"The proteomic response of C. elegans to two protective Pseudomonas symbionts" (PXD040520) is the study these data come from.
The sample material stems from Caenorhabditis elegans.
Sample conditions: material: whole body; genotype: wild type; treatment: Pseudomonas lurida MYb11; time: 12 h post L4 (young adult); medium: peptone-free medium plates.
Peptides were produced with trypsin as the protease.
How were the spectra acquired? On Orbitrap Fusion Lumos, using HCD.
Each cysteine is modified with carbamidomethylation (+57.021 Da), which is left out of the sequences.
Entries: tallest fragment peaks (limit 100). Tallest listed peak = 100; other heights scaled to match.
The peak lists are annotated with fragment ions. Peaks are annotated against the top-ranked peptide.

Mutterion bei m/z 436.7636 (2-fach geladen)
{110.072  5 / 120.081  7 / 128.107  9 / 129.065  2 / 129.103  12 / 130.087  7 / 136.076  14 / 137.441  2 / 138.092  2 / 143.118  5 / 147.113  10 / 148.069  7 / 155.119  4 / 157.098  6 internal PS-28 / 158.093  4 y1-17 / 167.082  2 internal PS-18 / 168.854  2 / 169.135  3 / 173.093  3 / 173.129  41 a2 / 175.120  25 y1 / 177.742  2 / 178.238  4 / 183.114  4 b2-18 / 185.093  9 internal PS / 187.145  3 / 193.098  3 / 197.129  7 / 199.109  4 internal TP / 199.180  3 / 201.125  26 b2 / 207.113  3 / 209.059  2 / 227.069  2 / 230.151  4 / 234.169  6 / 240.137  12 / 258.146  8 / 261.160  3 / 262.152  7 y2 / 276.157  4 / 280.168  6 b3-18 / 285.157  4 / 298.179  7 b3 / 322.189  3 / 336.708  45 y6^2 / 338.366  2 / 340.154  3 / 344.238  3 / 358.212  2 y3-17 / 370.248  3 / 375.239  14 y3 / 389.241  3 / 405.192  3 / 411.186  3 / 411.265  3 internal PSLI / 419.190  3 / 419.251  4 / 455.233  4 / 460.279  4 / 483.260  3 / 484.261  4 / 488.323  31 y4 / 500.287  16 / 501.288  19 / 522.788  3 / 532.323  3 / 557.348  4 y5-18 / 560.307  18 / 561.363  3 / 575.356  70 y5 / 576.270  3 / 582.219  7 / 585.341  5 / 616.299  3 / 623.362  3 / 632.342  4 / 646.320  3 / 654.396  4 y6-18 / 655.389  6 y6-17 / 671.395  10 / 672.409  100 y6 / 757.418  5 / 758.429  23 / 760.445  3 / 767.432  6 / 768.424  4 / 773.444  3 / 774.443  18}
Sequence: VTPSLISR (prob. 99%)
Modified residues: none
Elemental formula: C38H69N11O12
Mass error: -0.1 ppm
Backbone bonds with an ion: 6 of 7
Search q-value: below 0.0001
Measured neutral mass: 871.513 Da
Residues the ladder does not order: V1-T2